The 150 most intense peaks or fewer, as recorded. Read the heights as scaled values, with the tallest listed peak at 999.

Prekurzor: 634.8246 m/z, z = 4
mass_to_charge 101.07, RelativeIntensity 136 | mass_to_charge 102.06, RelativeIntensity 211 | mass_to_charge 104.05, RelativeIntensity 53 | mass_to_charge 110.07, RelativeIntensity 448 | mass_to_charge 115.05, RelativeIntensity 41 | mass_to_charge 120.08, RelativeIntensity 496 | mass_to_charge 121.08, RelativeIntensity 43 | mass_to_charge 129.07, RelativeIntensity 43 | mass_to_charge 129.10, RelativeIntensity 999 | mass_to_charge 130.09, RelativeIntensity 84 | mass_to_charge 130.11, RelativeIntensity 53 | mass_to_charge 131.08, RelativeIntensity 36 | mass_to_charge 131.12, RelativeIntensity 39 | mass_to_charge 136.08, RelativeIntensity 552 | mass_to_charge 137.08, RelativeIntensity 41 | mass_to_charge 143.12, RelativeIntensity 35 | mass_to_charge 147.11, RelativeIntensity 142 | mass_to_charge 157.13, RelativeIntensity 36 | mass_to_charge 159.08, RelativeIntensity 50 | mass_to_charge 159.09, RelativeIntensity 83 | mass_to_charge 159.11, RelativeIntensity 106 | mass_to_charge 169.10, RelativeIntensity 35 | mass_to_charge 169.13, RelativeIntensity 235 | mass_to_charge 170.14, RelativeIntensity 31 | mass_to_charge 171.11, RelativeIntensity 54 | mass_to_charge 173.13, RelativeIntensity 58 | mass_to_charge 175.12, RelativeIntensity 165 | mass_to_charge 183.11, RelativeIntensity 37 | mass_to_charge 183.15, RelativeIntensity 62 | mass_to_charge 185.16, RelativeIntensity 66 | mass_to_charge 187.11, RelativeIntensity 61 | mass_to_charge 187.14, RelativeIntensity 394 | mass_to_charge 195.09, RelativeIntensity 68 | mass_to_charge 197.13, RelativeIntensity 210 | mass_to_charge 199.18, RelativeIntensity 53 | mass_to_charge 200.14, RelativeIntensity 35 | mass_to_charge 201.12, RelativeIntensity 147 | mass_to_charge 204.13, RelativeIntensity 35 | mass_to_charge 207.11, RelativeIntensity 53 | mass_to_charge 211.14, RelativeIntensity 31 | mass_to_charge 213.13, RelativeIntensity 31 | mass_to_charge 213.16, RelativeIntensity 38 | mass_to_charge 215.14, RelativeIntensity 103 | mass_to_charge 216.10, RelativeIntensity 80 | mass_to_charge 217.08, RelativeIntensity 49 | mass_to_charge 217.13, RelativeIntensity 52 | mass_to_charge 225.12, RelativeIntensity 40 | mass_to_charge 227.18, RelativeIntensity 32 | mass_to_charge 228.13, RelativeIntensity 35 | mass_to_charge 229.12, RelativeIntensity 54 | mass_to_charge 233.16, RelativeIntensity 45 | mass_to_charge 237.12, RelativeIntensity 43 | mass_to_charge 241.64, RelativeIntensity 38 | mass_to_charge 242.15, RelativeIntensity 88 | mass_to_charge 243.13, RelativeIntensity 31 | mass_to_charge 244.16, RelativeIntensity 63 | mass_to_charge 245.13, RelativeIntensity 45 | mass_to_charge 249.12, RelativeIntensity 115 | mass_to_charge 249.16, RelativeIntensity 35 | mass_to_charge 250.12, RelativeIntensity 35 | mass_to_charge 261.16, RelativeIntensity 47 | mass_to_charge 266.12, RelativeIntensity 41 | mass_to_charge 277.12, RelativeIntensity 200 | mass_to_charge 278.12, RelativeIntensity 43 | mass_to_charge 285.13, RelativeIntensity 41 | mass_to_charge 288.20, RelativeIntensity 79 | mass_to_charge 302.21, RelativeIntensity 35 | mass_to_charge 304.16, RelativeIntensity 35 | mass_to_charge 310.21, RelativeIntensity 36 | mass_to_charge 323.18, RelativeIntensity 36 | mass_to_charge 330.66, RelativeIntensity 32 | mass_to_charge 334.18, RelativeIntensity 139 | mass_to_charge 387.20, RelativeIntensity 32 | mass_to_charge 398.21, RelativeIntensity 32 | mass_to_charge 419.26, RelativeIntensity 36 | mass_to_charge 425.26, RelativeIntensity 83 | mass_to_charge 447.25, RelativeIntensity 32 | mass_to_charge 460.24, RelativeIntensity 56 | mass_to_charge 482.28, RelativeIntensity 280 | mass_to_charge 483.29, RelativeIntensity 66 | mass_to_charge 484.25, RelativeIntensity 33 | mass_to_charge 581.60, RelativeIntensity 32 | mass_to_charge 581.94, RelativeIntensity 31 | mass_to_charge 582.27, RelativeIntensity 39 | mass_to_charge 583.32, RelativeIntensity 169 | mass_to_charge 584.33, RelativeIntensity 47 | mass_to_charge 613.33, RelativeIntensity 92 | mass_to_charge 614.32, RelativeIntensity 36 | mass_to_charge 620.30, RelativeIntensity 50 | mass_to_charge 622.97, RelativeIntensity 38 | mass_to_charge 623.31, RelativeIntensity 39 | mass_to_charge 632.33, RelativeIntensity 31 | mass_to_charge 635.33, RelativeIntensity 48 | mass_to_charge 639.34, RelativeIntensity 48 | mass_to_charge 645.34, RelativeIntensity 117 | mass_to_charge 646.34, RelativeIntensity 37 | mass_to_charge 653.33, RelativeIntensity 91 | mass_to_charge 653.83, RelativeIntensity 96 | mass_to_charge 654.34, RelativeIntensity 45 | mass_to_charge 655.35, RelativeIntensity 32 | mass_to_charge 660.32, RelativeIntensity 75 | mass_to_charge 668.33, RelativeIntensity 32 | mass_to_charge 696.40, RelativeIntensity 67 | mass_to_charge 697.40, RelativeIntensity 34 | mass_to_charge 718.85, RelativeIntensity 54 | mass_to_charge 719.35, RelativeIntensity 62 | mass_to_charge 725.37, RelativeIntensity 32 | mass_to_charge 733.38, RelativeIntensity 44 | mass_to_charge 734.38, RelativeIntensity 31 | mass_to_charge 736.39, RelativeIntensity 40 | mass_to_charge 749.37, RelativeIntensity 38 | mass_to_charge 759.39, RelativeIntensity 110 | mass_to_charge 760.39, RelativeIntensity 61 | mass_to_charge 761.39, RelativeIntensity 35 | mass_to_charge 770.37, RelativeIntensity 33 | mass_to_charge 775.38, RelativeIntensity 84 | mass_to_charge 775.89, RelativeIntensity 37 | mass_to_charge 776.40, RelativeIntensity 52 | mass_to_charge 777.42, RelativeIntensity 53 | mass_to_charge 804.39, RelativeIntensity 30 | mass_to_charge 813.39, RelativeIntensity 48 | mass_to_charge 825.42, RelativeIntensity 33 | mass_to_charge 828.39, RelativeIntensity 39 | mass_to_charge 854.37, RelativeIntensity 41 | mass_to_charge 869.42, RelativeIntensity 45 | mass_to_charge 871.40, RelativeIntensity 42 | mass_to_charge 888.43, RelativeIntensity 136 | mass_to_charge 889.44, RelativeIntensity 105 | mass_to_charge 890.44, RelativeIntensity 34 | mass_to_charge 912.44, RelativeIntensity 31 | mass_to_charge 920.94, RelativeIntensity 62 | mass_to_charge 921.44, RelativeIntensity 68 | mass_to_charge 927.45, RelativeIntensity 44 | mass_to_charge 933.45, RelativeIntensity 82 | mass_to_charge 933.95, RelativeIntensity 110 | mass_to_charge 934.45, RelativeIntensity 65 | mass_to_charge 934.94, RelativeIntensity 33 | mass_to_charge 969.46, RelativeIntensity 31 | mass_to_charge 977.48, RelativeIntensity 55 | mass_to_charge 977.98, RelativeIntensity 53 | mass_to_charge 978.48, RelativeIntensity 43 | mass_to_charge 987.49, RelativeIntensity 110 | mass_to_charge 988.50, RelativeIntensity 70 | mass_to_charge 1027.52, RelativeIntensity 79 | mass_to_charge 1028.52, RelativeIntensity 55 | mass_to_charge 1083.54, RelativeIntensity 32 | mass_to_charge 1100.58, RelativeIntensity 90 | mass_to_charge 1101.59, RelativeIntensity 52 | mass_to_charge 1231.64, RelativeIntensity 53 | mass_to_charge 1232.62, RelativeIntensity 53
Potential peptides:
* (pyro)-QFKPVISQEAGHMLVENYGHLR	near certain, 99%
Modified residues: cyclisation to pyroglutamate on the N-terminus
Monoisotopic mass: 2535.2693 Da
Precursor error: +0.0 ppm
Explained intensity: 41%
Bond coverage: 15 of 21
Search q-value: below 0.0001
Protein match: DNA replication licensing factor Mcm6 (Mcm6, Q9V461)
Protein's organism: Drosophila melanogaster
Order not shown by the fragments: Q1-K3, S7-Q8, E9-H12
Fragment matches: 101.07 [imm Q], 102.06 [imm E], 104.05 [imm M], 110.07 [imm H], 120.08 [imm F], 121.08 [imm F 13C], 136.08 [imm Y], 137.08 [imm Y 13C], 175.12 [y1], 213.13 [y3(2+)], 241.64 [y4(2+)], 266.12 [int AGH], 288.20 [y2], 310.21 [int PVI], 323.18 [y5(2+)], 387.20 [b3], 425.26 [y3], 482.28 [y4], 483.29 [y4 13C], 484.25 [b4], 583.32 [b5], 584.33 [b5 13C], 645.34 [y5], 646.34 [y5 13C], 653.33 [b12(2+)], 653.83 [b12(2+) 13C], 654.34 [b12(2+) 13C2], 696.40 [b6], 697.40 [b6 13C], 718.85 [b13(2+)], 719.35 [b13(2+) 13C], 759.39 [y6], 760.39 [y6 13C], 761.39 [y6 13C2], 804.39 [y14-H2O(2+)], 813.39 [y14(2+)], 871.40 [y7-NH3], 888.43 [y7], 889.44 [y7 13C], 890.44 [y7 13C2], 920.94 [y16(2+)], 921.44 [y16(2+) 13C], 977.48 [y17(2+)], 977.98 [y17(2+) 13C], 978.48 [y17(2+) 13C2], 987.49 [y8], 988.50 [y8 13C], 1100.58 [y9], 1101.59 [y9 13C]

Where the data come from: This one is from Drosophila melanogaster. Digestion: trypsin. Data were collected with HCD fragmentation on Q Exactive.